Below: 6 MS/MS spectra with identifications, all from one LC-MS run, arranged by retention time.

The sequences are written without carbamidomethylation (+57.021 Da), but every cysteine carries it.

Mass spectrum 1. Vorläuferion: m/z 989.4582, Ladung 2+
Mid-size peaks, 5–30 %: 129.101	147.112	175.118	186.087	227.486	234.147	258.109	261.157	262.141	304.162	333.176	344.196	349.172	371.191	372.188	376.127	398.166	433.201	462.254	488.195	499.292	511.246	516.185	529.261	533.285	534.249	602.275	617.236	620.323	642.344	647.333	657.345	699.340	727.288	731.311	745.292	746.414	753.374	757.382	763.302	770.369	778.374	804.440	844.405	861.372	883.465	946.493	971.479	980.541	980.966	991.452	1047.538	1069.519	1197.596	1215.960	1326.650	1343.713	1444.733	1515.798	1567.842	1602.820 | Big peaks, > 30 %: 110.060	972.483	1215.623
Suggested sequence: CGGTSATQPATAETQAIADK 90%
Calculated monoisotopic mass: 1976.9109 Da
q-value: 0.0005
Residues the ladder does not order: C1-T4, S5-A6, T7-Q8, P9-A10, A12-E13, T14-I17
Identified fragments: 147.112 = y1, 262.141 = y2, 333.176 = y3, 746.414 = y7, 946.493 = y9, 1047.538 = y10, 1215.623 = y12, 1444.733 = y14, 1602.820 = y16, 376.127 = b4, 763.302 = b8, 129.101 = y1-H2O, 499.292 = y5-H2O, 1197.596 = y12-H2O, 1326.650 = y13-NH3, 516.185 = b6-H2O, 617.236 = b7-H2O, 745.292 = b8-H2O, 980.966 = precursor-NH3(2+), 371.191 = int AIAD

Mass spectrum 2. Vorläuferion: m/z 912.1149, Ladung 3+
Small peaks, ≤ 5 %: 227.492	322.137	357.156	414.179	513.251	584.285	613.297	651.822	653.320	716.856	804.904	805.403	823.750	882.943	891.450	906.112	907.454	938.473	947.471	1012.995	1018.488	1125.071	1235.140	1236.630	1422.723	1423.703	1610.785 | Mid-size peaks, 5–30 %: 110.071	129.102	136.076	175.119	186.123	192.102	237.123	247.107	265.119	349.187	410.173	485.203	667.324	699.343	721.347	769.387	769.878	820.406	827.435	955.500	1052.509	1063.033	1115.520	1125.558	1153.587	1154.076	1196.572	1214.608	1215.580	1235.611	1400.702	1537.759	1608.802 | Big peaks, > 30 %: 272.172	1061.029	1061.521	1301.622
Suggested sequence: YTYGKPMQGVAHVSVCQKPYTYR at M+1 98%
Calculated monoisotopic mass: 2732.3203 Da
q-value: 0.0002
Source protein: Alpha-2-macroglobulin like 1 (A2ML1, F1MB32)
Residues the ladder does not order: Y1-T2, P6-Q8, G9-V10, P19-Y22
Identified fragments: 175.119 = y1, 699.343 = y5, 827.435 = y6, 955.500 = y7, 1115.520 = y8, 1214.608 = y9, 1301.622 = y10, 1400.702 = y11, 1537.759 = y12, 769.387 = y12(2+), 1608.802 = y13, 804.904 = y13(2+), 882.943 = y15(2+), 1061.029 = y18(2+), 1125.071 = y19(2+), 1153.587 = y20(2+), 265.119 = b2, 485.203 = b4, 613.297 = b5, 1125.558 = b10, 1196.572 = b11, 667.324 = b12(2+), 716.856 = b13(2+), 584.285 = y4-H2O, 938.473 = y7-NH3, 1052.509 = y18-NH3(2+), 247.107 = b2-H2O, 410.173 = b3-H2O, 237.123 = a2, 906.112 = precursor-NH3(3+), 186.123 = int GK, 349.187 = int YGK, 357.156 = int PMQ, 414.179 = int PMQG, 513.251 = int PMQGV, 110.071 = imm(H), 136.076 = imm(Y), 805.403 = y13(2+) iso1

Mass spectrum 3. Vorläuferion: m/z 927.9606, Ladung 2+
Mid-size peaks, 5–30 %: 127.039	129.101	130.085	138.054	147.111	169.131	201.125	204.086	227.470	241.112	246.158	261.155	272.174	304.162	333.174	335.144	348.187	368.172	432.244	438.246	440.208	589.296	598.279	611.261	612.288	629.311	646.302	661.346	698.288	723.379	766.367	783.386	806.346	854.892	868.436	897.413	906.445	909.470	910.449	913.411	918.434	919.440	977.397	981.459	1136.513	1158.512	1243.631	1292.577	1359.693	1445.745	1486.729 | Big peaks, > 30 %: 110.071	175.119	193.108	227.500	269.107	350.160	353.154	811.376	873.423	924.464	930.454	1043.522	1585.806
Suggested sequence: HMVGADSLIGPDTQVGEK at M+1 99%
Calculated monoisotopic mass: 1852.8989 Da
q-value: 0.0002
Source protein: Translation initiation factor eIF2B subunit gamma (EIF2B3, A5PJI7)
Residues the ladder does not order: H1-M2, G4-D6, P11-D12, T13-Q14, G16-E17
Identified fragments: 147.111 = y1, 333.174 = y3, 432.244 = y4, 661.346 = y6, 873.423 = y8, 930.454 = y9, 1043.522 = y10, 1243.631 = y12, 1486.729 = y15, 1585.806 = y16, 269.107 = b2, 368.172 = b3, 611.261 = b6, 698.288 = b7, 811.376 = b8, 924.464 = b9, 981.459 = b10, 129.101 = y1-H2O, 130.085 = y1-NH3, 913.411 = y9-NH3, 350.160 = b3-H2O, 906.445 = b9-H2O, 241.112 = a2, 918.434 = precursor-H2O(2+), 598.279 = int PDTQVG, 110.071 = imm(H)

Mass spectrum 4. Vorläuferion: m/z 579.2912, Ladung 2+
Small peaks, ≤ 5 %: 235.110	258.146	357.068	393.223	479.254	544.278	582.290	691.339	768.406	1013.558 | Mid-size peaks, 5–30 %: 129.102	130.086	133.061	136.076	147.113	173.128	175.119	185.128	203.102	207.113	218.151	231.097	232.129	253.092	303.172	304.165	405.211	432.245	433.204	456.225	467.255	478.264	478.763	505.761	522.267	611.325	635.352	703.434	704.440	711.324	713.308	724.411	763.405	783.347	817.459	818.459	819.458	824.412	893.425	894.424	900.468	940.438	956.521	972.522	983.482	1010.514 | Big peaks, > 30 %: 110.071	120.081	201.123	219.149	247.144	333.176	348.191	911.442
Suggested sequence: FVSLEDVQAK + a sodium ion in place of a proton (+21.982 Da) (site open) 90%
Identified fragments: 147.113 = y1, 218.151 = y2, 582.290 = y5, 711.324 = y6, 824.412 = y7, 911.442 = y8, 456.225 = y8(2+), 1010.514 = y9, 505.761 = y9(2+), 247.144 = b2, 713.308 = b6, 940.438 = b8, 129.102 = y1-H2O, 130.086 = y1-NH3, 201.123 = y2-NH3, 893.425 = y8-H2O, 894.424 = y8-NH3, 219.149 = a2, 120.081 = imm(F)

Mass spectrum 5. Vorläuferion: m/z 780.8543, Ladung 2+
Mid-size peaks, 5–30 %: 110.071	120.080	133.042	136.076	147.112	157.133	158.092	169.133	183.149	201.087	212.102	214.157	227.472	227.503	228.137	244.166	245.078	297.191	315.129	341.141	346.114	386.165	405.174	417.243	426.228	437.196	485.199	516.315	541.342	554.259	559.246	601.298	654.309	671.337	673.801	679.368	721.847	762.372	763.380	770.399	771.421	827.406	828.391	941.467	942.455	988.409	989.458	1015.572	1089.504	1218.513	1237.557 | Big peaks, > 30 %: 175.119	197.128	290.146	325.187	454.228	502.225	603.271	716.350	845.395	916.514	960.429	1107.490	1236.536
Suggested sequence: [Delta:H(2)C(2)]-LGQEFDEITPDDR 90%
Calculated monoisotopic mass: 1559.7104 Da
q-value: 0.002
Source protein: Fatty acid-binding protein, adipocyte (FABP4, P48035)
Residues the ladder does not order: L1-G2
Identified fragments: 175.119 = y1, 290.146 = y2, 405.174 = y3, 502.225 = y4, 603.271 = y5, 716.350 = y6, 845.395 = y7, 960.429 = y8, 1107.490 = y9, 554.259 = y9(2+), 1236.536 = y10, 197.128 = b2, 325.187 = b3, 454.228 = b4, 601.298 = b5, 158.092 = y1-NH3, 485.199 = y4-NH3, 1218.513 = y10-H2O, 673.801 = y11-H2O(2+), 437.196 = b4-NH3, 169.133 = a2, 297.191 = a3, 245.078 = int DE, 315.129 = int GQE, 120.080 = imm(F)

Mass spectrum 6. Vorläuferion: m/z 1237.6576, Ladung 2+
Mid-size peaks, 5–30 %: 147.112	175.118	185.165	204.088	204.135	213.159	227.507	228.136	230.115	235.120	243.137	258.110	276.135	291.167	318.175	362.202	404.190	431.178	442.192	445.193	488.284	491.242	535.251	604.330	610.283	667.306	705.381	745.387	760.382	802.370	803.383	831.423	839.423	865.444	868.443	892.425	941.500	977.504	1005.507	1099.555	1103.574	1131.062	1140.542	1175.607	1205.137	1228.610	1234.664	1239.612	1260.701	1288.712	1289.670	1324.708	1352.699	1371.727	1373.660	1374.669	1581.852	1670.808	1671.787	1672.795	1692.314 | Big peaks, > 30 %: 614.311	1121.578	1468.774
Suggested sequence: LVFQQEM[Oxidation]LPHIPGVYTLEASGK at M+1 90%
Calculated monoisotopic mass: 2472.2723 Da
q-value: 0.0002
Source protein: Alpha-2-macroglobulin like 1 (A2ML1, F1MB32)
Residues the ladder does not order: L1-V2, F3-Q4, Q5-E6, P12-V14
Identified fragments: 147.112 = y1, 204.135 = y2, 291.167 = y3, 362.202 = y4, 491.242 = y5, 604.330 = y6, 705.381 = y7, 868.443 = y8, 1121.578 = y11, 1234.664 = y12, 1371.727 = y13, 1468.774 = y14, 1581.852 = y15, 1131.062 = y20(2+), 213.159 = b2, 488.284 = b4, 745.387 = b6, 892.425 = b7, 1005.507 = b8, 1239.612 = b10, 1352.699 = b11, 1103.574 = y11-H2O, 941.500 = b8-CH4SO, 185.165 = a2, 977.504 = a8, 1324.708 = a11, 1205.137 = precursor-CH4SO(2+), 1228.610 = precursor-NH3(2+), 235.120 = int PH, 258.110 = int QE, 276.135 = int FQ, 404.190 = int FQQ

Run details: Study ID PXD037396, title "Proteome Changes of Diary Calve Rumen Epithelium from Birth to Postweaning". The specimen is from Bos taurus. The sample: strain: Holstein; material: rumen epithelium. Enzymatic digestion was performed using trypsin. MS instrument: Q Exactive HF | fragmentation: HCD.